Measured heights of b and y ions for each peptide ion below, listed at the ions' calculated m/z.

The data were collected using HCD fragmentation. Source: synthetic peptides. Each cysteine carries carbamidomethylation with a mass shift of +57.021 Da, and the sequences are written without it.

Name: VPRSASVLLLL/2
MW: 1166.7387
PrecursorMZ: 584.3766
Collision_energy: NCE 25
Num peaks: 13
132.102 3 y1+
245.186 48 y2+
349.203 2 b7++
358.270 5 y3+
405.745 39 b8++
462.287 100 b9++
471.354 2 y4+
518.829 40 b10++
598.331 3 b6+
697.399 10 b7+
810.483 45 b8+
923.567 92 b9+
1036.651 6 b10+

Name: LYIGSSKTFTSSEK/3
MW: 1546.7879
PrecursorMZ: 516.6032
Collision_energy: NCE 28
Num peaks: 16
147.113 3 y1+
277.155 23 b2+
363.187 1 y3+
450.219 2 y4+
464.243 1 y8++
507.759 2 y9++
551.267 10 y5+
579.786 52 y11++
636.328 100 y12++
636.827 58 b12++
698.336 3 y6+
717.859 25 y13++
799.383 8 y7+
927.478 2 y8+
1014.510 2 y9+
1158.564 3 y11+

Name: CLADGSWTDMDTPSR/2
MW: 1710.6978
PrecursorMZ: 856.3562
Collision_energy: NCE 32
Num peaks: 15
175.119 14 y1+
262.151 4 y2+
359.204 62 y3+
460.251 100 y4+
517.208 5 b5+
554.740 3 y9++
575.278 18 y5+
706.319 50 y6+
821.346 55 y7+
922.393 95 y8+
1108.473 87 y9+
1195.505 43 y10+
1252.526 77 y11+
1367.553 6 y12+
1438.590 6 y13+

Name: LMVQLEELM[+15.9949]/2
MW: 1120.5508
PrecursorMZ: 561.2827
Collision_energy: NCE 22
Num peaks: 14
166.053 100 y1+
245.132 25 b2+
279.137 36 y2+
344.200 8 b3+
408.180 19 y3+
472.259 18 b4+
537.222 28 y4+
585.343 27 b5+
650.307 21 y5+
714.385 21 b6+
778.365 13 y6+
843.428 45 b7+
877.434 11 y7+
956.512 31 b8+

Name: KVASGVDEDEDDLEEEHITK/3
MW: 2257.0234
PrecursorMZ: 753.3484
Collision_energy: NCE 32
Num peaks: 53
147.113 23 y1+
228.171 16 b2+
248.160 53 y2+
249.655 2 y4++
299.208 20 b3+
361.245 24 y3+
378.698 2 y6++
386.240 13 b4+
393.703 1 b8++
443.219 4 y7++
443.261 5 b5+
451.217 2 b9++
498.303 41 y4+
499.761 16 y8++
515.738 2 b10++
542.330 45 b6+
557.275 7 y9++
573.251 5 b11++
614.788 10 y10++
627.346 37 y5+
630.765 12 b12++
657.357 37 b7+
679.310 5 y11++
687.307 2 b13++
736.823 5 y12++
751.828 1 b14++
756.389 72 y6+
786.399 24 b8+
801.344 4 y13++
858.858 8 y14++
885.431 100 y7+
901.426 46 b9+
908.392 4 y15++
936.903 7 y16++
949.400 12 b17++
980.419 12 y17++
998.515 29 y8+
1005.942 5 b18++
1015.937 16 y18++
1030.469 13 b10+
1056.466 5 b19++
1065.471 5 y19++
1113.542 25 y9+
1145.496 13 b11+
1228.569 29 y10+
1260.523 72 b12+
1357.612 10 y11+
1373.607 8 b13+
1472.639 11 y12+
1502.649 2 b14+
1601.681 4 y13+
1716.708 8 y14+
1760.734 5 b16+

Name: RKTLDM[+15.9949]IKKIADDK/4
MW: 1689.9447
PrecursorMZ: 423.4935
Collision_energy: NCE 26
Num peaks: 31
143.105 2 b2++
147.113 34 y1+
250.171 4 b4++
262.140 70 y2+
281.148 6 y5++
285.203 5 b2+
307.685 11 b5++
345.195 8 y6++
359.871 3 y9+++
377.167 9 y3+
377.562 28 b9+++
381.202 4 b6++
409.243 14 y7++
415.257 27 b10+++
435.908 2 y11+++
437.744 5 b7++
438.936 5 b11+++
448.204 31 y4+
465.785 3 y8++
477.278 100 b12+++
499.335 3 b4+
501.792 9 b8++
515.620 30 b13+++
539.302 12 y9++
561.288 19 y5+
565.839 10 b9++
596.816 10 y10++
614.362 6 b5+
653.358 3 y11++
689.383 9 y6+
874.482 3 b7+

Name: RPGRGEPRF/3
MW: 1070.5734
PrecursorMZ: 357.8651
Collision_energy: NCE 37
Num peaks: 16
166.086 14 y1+
210.124 5 y3++
234.146 18 b4++
254.161 39 b2+
262.656 10 b5++
274.645 5 y4++
311.183 32 b3+
322.187 7 y2+
327.178 53 b6++
375.704 20 b7++
409.717 4 y7++
419.240 100 y3+
458.243 56 y8++
548.283 5 y4+
605.304 19 y5+
750.401 3 b7+

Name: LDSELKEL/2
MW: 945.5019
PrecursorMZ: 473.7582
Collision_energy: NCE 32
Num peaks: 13
132.102 42 y1+
229.118 100 b2+
261.145 7 y2+
316.150 10 b3+
389.239 97 y3+
408.211 3 b7++
445.193 39 b4+
502.324 49 y4+
558.277 7 b5+
631.366 8 y5+
718.398 67 y6+
815.415 38 b7+
833.425 65 y7+

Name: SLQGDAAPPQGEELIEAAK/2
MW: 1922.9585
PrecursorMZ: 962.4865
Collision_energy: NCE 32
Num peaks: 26
147.113 3 y1+
201.123 7 b2+
218.150 4 y2+
289.187 5 y3+
329.182 5 b3+
386.203 2 b4+
418.230 6 y4+
501.230 4 b5+
531.314 4 y5+
544.285 2 y10++
572.267 5 b6+
592.812 6 y11++
641.338 46 y12++
643.305 7 b7+
644.398 3 y6+
773.440 3 y7+
902.483 1 y8+
959.504 6 y9+
965.469 1 b10+
1087.563 3 y10+
1184.616 12 y11+
1281.668 100 y12+
1352.706 10 y13+
1423.743 4 y14+
1538.770 1 y15+
1595.791 4 y16+

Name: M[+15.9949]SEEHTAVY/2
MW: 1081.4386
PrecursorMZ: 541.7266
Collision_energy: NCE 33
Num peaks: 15
182.081 100 y1+
235.075 8 b2+
281.150 26 y2+
315.613 5 b5++
364.117 3 b3+
366.137 21 b6++
401.655 21 b7++
493.160 3 b4+
630.219 11 b5+
719.336 2 y6+
731.266 15 b6+
802.304 52 b7+
848.378 4 y7+
901.372 20 b8+
935.411 5 y8+

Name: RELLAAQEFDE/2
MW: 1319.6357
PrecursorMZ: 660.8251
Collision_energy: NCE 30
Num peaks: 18
148.060 26 y1+
263.087 56 y2+
286.151 2 b2+
292.182 3 b5++
327.700 14 b6++
391.730 10 b7++
399.235 9 b3+
410.156 16 y3+
456.251 15 b8++
512.319 30 b4+
539.198 5 y4+
583.356 65 b5+
654.393 59 b6+
667.257 3 y5+
782.452 67 b7+
911.495 100 b8+
1058.563 39 b9+
1173.590 18 b10+